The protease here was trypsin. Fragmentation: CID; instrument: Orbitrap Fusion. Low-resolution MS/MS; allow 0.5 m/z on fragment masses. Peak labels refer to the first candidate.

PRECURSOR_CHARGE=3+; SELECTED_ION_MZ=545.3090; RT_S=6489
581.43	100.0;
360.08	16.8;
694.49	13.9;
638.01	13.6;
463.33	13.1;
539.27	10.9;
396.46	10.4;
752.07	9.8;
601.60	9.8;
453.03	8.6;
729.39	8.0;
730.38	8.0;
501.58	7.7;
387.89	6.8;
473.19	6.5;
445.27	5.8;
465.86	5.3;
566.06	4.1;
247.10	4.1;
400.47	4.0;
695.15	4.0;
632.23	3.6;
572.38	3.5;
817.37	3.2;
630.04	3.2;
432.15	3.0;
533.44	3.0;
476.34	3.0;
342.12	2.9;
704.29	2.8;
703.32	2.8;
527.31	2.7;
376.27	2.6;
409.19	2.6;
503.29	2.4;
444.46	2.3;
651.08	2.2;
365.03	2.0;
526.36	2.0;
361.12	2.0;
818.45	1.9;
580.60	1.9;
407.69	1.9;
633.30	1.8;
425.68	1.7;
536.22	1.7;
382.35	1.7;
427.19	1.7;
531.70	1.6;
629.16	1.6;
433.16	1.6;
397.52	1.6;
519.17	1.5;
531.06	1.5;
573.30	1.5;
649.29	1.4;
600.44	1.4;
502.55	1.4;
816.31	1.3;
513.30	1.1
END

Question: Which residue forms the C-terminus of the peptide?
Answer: Lysine, K.

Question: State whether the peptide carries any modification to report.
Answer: Yes, as follows: a TMT 6/10/11-plex tag on the N-terminus, carbamidomethylation on C9 and a TMT 6/10/11-plex tag on K11.

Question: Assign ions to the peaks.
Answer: 376.27 y1+ +K(+229.16) | 445.27 a2+ | 453.03 y6++ or b7++ | 581.43 y9++ or b9++ | 539.27 p-H2O+++

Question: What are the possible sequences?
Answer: (+229.16)-RSLSGSSPC(+57.02)PK(+229.16)
P(correct): 95%

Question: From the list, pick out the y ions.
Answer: y1.

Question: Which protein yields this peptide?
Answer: Serine/arginine repetitive matrix protein 2 (SRRM2, Q9UQ35), residues 777 to 787.

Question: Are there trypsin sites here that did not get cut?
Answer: Missed cleavages: 1; C-terminal to R1.